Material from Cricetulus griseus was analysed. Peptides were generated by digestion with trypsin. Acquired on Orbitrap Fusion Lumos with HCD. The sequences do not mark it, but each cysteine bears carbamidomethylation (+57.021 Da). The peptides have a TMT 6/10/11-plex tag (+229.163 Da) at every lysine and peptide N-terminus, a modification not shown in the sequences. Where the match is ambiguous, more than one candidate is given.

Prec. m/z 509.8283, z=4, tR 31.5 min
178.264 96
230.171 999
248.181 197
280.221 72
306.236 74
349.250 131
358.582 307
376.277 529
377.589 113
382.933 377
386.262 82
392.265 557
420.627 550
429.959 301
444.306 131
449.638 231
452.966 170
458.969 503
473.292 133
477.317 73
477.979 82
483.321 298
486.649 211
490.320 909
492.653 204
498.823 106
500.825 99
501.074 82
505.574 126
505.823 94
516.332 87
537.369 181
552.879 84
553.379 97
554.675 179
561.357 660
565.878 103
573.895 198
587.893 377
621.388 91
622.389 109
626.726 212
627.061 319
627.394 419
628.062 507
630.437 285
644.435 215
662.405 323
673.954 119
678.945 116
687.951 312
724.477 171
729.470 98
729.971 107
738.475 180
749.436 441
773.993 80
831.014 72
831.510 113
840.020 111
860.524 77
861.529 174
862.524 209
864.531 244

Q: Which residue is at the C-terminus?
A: K, lysine.

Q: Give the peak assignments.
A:
* 376.277 = y1
* 490.320 = y2
* 561.357 = y3
* 662.405 = y4
* 749.436 = y5
* 862.524 = y6
* 537.369 = b3(2+)
* 358.582 = b3(3+)
* 587.893 = b4(2+)
* 392.265 = b4(3+)
* 644.435 = b5(2+)
* 429.959 = b5(3+)
* 687.951 = b6(2+)
* 458.969 = b6(3+)
* 738.475 = b7(2+)
* 492.653 = b7(3+)
* 773.993 = b8(2+)
* 516.332 = b8(3+)
* 831.014 = b9(2+)
* 473.292 = y2-NH3
* 678.945 = b6-H2O(2+)
* 729.470 = b7-H2O(2+)
* 505.574 = prec-NH3(4+)
* 230.171 = cleaved tag
* 505.823 = prec-NH3(4+) 13C
* 729.971 = b7-H2O(2+) 13C
* 831.510 = b9(2+) 13C

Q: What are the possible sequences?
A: KKETISTANK
How sure: 99%
Runners-up: nothing close